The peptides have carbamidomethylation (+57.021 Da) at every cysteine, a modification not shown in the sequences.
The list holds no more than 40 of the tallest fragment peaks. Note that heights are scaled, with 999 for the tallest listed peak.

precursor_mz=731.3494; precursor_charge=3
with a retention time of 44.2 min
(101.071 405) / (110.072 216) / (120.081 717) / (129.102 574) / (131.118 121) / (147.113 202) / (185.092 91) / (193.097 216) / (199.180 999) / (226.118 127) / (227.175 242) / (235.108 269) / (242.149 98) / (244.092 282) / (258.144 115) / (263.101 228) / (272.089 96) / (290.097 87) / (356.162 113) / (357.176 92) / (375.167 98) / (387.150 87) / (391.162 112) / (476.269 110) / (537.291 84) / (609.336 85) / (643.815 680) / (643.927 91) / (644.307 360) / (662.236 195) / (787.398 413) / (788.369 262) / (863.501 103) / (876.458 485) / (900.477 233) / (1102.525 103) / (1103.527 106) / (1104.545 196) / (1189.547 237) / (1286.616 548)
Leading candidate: ILQDFSSDPSSN(deam)LSSHSLEK - high, 85%
Mods: deamidation on N12
Chemical formula: C93H146N24O37
Calculated monoisotopic mass: 2191.0281 Da
Matched intensity: 77%
Source protein: Extracellular serine/threonine protein kinase FAM20C (FAM20C, Q8IXL6)
Taxon: Homo sapiens
Marked peaks: y1 at 147.113; y4 at 476.269; y7 at 787.398; y8 at 900.477; y10 at 1102.525; y11 at 1189.547; y12 at 1286.616; y12²⁺ at 643.815; y15²⁺ at 788.369; b2 at 227.175; y1-H2O at 129.102; y2-H2O at 258.144; a2 at 199.180; internal-PS at 185.092; internal-FS at 235.108; internal-LQ at 242.149; internal-QD at 244.092; internal-DF at 263.101; internal-SSD-H2O at 272.089; internal-SSD at 290.097; internal-LQD at 357.176; internal-SSDP at 387.150; internal-QDF at 391.162; imm(Q) at 101.071; imm(H) at 110.072; imm(F) at 120.081; y10 iso1 at 1103.527

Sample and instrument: In terms of species, the sample is from Homo sapiens. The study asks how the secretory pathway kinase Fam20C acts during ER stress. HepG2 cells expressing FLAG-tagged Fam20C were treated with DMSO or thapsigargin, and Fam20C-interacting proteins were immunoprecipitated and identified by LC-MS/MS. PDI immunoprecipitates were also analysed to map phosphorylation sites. The sample: strain: HepG2; material: cells; genotype: FLAG-tagged Fam20C overexpression; extract: anti-FLAG immunoprecipitation, in-gel digest. The protein sample was treated with trypsin for digestion. Instrument: Q Exactive, HCD.